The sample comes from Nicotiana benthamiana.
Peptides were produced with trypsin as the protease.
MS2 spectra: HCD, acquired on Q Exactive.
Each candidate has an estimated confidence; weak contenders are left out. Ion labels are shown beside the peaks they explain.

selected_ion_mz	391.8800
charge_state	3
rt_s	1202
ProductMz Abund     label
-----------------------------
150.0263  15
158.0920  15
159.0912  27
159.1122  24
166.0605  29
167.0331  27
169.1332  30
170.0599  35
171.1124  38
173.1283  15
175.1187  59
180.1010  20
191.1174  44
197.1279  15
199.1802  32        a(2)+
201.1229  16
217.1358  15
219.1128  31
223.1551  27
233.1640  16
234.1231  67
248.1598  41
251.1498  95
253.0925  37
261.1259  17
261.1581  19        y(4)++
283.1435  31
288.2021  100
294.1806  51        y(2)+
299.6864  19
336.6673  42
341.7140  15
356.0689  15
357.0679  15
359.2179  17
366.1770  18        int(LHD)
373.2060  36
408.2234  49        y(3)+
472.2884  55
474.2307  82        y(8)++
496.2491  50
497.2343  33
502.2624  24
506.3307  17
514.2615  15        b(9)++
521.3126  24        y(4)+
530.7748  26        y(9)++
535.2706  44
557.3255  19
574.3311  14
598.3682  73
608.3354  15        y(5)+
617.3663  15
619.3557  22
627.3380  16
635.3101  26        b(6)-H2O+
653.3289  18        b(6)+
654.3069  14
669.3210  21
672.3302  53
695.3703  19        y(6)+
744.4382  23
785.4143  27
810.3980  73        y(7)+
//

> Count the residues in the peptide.
10 residues in total.

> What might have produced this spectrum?
#1 ILHDSSLNFK [99%]

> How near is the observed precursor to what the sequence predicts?
Error in ppm: -0.7 (calculated m/z 391.8803).

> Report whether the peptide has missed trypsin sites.
There are none.